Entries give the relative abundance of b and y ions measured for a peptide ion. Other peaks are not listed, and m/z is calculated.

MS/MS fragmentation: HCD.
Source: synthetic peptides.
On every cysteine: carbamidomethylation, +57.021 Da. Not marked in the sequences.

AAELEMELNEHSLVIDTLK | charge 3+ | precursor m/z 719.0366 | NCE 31
```
	(143.0815 324) = b2
	(147.1128 275) = y1
	(260.1969 60) = y2
	(272.1241 159) = b3
	(295.1814 12) = y5 2+
	(361.2445 70) = y3
	(385.2082 999) = b4
	(476.2715 83) = y4
	(513.3031 61) = y9 2+
	(514.2507 38) = b5
	(634.8459 46) = y11 2+
	(645.2913 71) = b6
	(688.4240 9) = y6
	(691.3879 33) = y12 2+
	(734.3428 26) = b13 2+
	(755.9092 45) = y13 2+
	(821.4294 54) = y14 2+
	(840.4191 12) = b15 2+
	(885.9507 65) = y15 2+
	(888.5400 61) = y8
	(1025.5990 30) = y9
	(1268.6844 48) = y11
```

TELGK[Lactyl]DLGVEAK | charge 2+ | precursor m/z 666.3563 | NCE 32
```
	(147.1128 592) = y1
	(218.1499 181) = y2
	(231.0975 999) = b2
	(344.1816 89) = b3
	(347.1925 174) = y3
	(366.2003 139) = y7 2+
	(401.2031 211) = b4
	(446.2609 202) = y4
	(503.2824 194) = y5
	(551.3112 372) = y10 2+
	(601.3192 21) = b5
	(616.3665 188) = y6
	(716.3461 480) = b6
	(731.3934 613) = y7
	(988.5309 588) = y9
	(1101.6150 252) = y10
```

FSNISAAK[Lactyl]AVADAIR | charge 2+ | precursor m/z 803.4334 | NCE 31
```
	(175.1190 860) = y1
	(235.1077 157) = b2
	(288.2030 194) = y2
	(349.1506 520) = b3
	(359.2401 498) = y3
	(462.2347 184) = b4
	(474.2671 181) = y4
	(531.2849 77) = b10 2+
	(545.3042 274) = y5
	(549.2667 61) = b5
	(620.3038 60) = b6
	(624.3170 45) = b12 2+
	(644.3726 258) = y6
	(659.8355 44) = b13 2+
	(686.3832 10) = y13 2+
	(691.3409 186) = b7
	(715.4097 486) = y7
	(891.4570 107) = b8
	(915.5258 369) = y8
	(986.5629 669) = y9
	(1057.6000 464) = y10
	(1061.5626 67) = b10
	(1144.6321 999) = y11
	(1257.7162 170) = y12
	(1371.7590 17) = y13
	(1458.7911 5) = y14
```

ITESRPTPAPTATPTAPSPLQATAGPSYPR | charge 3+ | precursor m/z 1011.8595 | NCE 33
```
	(175.1190 53) = y1
	(215.1390 39) = b2
	(272.1717 80) = y2
	(435.2350 22) = y3
	(477.2562 22) = b9 2+
	(522.2671 12) = y4
	(525.7825 19) = b10 2+
	(576.3064 34) = b11 2+
	(587.3148 51) = b5
	(611.8250 39) = b12 2+
	(619.3198 98) = y5
	(629.3329 105) = y12 2+
	(662.3488 40) = b13 2+
	(672.8489 16) = y13 2+
	(676.3413 222) = y6
	(710.8752 11) = b14 2+
	(721.3754 86) = y14 2+
	(747.3784 152) = y7
	(756.8939 40) = y15 2+
	(785.4152 60) = b7
	(796.9175 14) = b16 2+
	(848.4261 280) = y8
	(855.9441 54) = y17 2+
	(882.4680 16) = b8
	(919.4632 306) = y9
	(937.4863 15) = b19 2+
	(953.5051 324) = b9
	(1047.5217 231) = y10
	(1151.6055 45) = b11
	(1160.6058 49) = y11
	(1222.6426 135) = b12
	(1257.6586 354) = y12
	(1323.6903 393) = b13
	(1344.6907 131) = y13
	(1345.6985 62) = y27 2+
	(1441.7434 999) = y14
	(1512.7805 66) = y15
	(1521.7908 59) = b15
	(1592.8279 174) = b16
	(1613.8282 52) = y16
	(1710.8810 203) = y17
	(1776.9126 43) = b18
```

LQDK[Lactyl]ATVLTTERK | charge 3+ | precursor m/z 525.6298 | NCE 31
```
	(147.1128 35) = y1
	(242.1499 999) = b2
	(267.1557 9) = y4 2+
	(303.2139 14) = y2
	(317.6796 11) = y5 2+
	(357.1768 6) = b3
	(365.1925 20) = b6 2+
	(374.2216 24) = y6 2+
	(414.7267 2) = b7 2+
	(423.7558 10) = y7 2+
	(432.2565 7) = y3
	(474.2797 4) = y8 2+
	(509.7982 9) = y9 2+
	(533.3042 41) = y4
	(557.2930 12) = b4
	(609.8563 18) = y10 2+
	(628.3301 13) = b5
	(634.3519 109) = y5
	(667.3698 56) = y11 2+
	(729.3777 4) = b6
	(731.3990 8) = y12 2+
	(747.4359 74) = y6
	(828.4462 8) = b7
	(846.5043 20) = y7
	(947.5520 14) = y8
	(1018.5891 27) = y9
```

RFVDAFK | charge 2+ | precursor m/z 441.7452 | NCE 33
```
	(147.1128 457) = y1
	(259.6397 23) = b4 2+
	(294.1812 120) = y2
	(304.1768 23) = b2
	(365.2183 80) = y3
	(403.2452 42) = b3
	(518.2722 999) = b4
	(579.3137 18) = y5
	(589.3093 601) = b5
	(736.3777 201) = b6
```

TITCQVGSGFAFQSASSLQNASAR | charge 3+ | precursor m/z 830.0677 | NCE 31
```
	(175.1190 999) = y1
	(215.1390 154) = b2
	(246.1561 98) = y2
	(316.1867 42) = b3
	(423.7250 32) = y8 2+
	(467.2411 48) = y9 2+
	(518.2681 161) = y5
	(646.3267 116) = y6
	(703.3444 55) = b6
	(759.4108 117) = y7
	(846.4428 132) = y8
	(847.3978 32) = b8
	(904.4193 32) = b9
	(933.4749 197) = y9
	(1004.5120 72) = y10
	(1006.9929 38) = y20 2+
	(1051.4877 54) = b10
	(1091.5439 207) = y11
	(1122.5248 33) = b11
	(1219.6025 76) = y12
	(1269.5933 14) = b12
	(1366.6710 41) = y13
	(1397.6519 7) = b13
	(1728.8300 18) = y17
```

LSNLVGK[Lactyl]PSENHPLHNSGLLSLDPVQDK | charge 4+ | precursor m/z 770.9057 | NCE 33
```
	(147.1128 128) = y1
	(201.1234 168) = b2
	(262.1397 75) = y2
	(315.1663 578) = b3
	(390.1983 160) = y3
	(428.2504 130) = b4
	(489.2667 31) = y4
	(586.3195 999) = y5
	(701.3464 210) = y6
	(761.8966 48) = y14 2+
	(766.3889 80) = y21 3+
	(814.4305 124) = y7
	(833.0942 40) = y22 3+
	(866.9650 43) = y16 2+
	(885.1242 54) = y24 3+
	(901.4625 314) = y8
	(905.4658 43) = b16 2+
	(935.4945 37) = y17 2+
	(977.4925 56) = b18 2+
	(1014.5466 170) = y9
	(1100.5532 55) = y20 2+
	(1149.0797 472) = y21 2+
	(1271.6842 69) = y12
	(1277.6484 72) = y23 2+
	(1385.7271 52) = y13
```

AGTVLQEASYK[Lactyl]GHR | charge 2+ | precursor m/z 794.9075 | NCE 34
```
	(175.1190 999) = y1
	(230.1135 296) = b3
	(329.1819 207) = b4
	(569.3154 196) = y4
	(819.4108 244) = y6
	(890.4479 425) = y7
	(1019.4905 730) = y8
	(1020.4996 226) = b10
	(1147.5491 780) = y9
	(1260.6332 645) = y10
```

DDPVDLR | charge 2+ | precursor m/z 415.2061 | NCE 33
```
	(175.1190 659) = y1
	(231.0612 41) = b2
	(288.2030 999) = y2
	(300.1792 363) = y5 2+
	(403.2299 371) = y3
	(502.2984 344) = y4
	(599.3511 450) = y5
```

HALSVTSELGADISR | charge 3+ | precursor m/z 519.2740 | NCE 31
```
	(175.1190 855) = y1
	(188.1212 21) = y3 2+
	(209.1033 102) = b2
	(262.1510 108) = y2
	(322.1874 573) = b3
	(366.2060 20) = y7 2+
	(375.2350 251) = y3
	(409.2194 130) = b4
	(413.2087 67) = b8 2+
	(469.7507 36) = b9 2+
	(474.2433 59) = y9 2+
	(490.2620 322) = y4
	(498.2614 156) = b10 2+
	(508.2878 136) = b5
	(561.2991 205) = y5
	(609.3355 163) = b6
	(618.3206 999) = y6
	(691.3515 23) = b14 2+
	(696.3675 80) = b7
	(731.4046 255) = y7
	(825.4101 389) = b8
	(860.4472 26) = y8
	(938.4942 9) = b9
	(947.4792 15) = y9
	(995.5156 4) = b10
	(1181.5797 9) = b12
```

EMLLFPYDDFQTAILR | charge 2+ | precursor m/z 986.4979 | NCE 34
```
	(175.1190 162) = y1
	(261.0904 344) = b2
	(288.2030 58) = y2
	(374.1744 310) = b3
	(472.3242 28) = y4
	(573.3719 33) = y5
	(669.8381 51) = y11 2+
	(848.4988 175) = y7
	(963.5258 112) = y8
	(1078.5527 116) = y9
	(1241.6161 111) = y10
	(1338.6688 999) = y11
	(1485.7373 273) = y12
	(1598.8213 39) = y13
```

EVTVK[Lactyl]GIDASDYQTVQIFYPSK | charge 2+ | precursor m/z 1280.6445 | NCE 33
```
	(147.1128 119) = y1
	(229.1183 179) = b2
	(234.1448 147) = y2
	(330.1660 362) = b3
	(331.1976 999) = y3
	(429.2344 116) = b4
	(494.2609 389) = y4
	(641.3293 243) = y5
	(754.4134 158) = y6
	(882.4720 141) = y7
	(1082.5880 76) = y9
	(1210.6466 60) = y10
```